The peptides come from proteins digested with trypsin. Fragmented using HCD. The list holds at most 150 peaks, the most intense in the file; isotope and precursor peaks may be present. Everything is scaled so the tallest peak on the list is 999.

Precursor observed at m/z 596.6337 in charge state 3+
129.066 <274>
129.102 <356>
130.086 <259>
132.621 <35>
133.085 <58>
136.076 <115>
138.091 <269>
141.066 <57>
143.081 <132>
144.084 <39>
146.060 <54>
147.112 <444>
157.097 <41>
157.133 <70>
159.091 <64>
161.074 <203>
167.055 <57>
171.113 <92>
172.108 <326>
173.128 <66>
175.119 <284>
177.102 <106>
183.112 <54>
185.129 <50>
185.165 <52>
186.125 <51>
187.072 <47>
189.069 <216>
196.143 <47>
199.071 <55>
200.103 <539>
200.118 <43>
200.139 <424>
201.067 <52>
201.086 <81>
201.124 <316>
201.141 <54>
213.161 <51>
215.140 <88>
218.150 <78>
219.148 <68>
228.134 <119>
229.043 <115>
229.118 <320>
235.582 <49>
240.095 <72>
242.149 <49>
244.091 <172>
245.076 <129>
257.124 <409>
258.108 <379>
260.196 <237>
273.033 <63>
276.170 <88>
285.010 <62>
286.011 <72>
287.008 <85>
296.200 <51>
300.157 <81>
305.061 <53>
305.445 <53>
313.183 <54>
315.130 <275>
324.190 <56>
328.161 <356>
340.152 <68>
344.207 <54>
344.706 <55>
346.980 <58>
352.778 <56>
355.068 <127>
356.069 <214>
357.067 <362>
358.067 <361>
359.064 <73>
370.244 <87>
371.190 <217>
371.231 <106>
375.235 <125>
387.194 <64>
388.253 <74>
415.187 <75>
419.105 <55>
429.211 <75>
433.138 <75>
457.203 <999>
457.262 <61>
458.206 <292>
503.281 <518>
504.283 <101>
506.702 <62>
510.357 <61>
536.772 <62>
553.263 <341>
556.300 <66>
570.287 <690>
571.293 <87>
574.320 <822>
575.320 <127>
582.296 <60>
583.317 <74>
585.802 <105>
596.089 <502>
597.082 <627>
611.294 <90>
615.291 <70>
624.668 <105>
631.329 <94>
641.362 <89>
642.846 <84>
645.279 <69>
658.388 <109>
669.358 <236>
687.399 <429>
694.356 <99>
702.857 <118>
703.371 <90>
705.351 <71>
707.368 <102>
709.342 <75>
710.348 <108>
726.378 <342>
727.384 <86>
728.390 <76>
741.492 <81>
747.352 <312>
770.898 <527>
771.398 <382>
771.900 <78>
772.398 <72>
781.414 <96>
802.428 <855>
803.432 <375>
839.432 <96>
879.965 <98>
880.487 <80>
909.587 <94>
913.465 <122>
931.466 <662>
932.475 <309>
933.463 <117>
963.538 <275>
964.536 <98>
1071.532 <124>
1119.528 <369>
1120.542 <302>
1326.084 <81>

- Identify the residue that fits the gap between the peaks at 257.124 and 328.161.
  Here the gap is 71.037, a match for alanine (A) with its residue mass of 71.037.

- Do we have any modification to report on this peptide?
  Affirmative: carbamidomethylation on the N-terminus.

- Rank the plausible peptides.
  [+57.0215]-AAGAELVGMEDLADQIK - good, 85%

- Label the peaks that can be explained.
    129.07 b1+
  129.10 y1-H2O+
  130.09 y1-NH3+
  147.11 y1+
  157.10 int(VG)
  157.13 int(LA-CO)
  161.07 int(GM-CO)
  172.11 a2+
  185.13 int(LA)
  185.17 int(LV-CO)
  187.07 int(AD)
  189.07 int(GM)
  200.10 b2+
  201.09 int(AE)
  201.12 int(DL-CO)
  213.16 int(LV)
  229.12 int(DL)
  240.10 int(GAE-H2O)
  242.15 int(QI)
  244.09 int(DQ)
  245.08 int(ED)
  257.12 b3+
  258.11 int(GAE)
  260.20 y2+
  300.16 int(DLA)
  315.13 int(ADQ)
  328.16 b4+
  344.21 y6++
  370.24 y3-H2O+
  371.19 int(GAEL)
  371.23 y3-NH3+
  388.25 y3+
  429.21 a5+
  433.14 int(GMED)
  457.20 b5+
  458.21 b5+ M+1
  503.28 y4+
  504.28 y4+ M+1
  570.29 b6+
  571.29 b6+ M+1
  574.32 y5+
  575.32 y5+ M+1
  641.36 a7+
  669.36 b7+
  687.40 y6+
  726.38 b8+
  727.38 b8+ M+1
  728.39 b8+ M+2
  802.43 y7+
  803.43 y7+ M+1
  913.47 y8-H2O+
  931.47 y8+
  932.48 y8+ M+1
  1119.53 y10+

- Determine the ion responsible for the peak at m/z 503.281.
  m/z 503.281 = y4+; the last 4 residues (DQIK), charge 1+.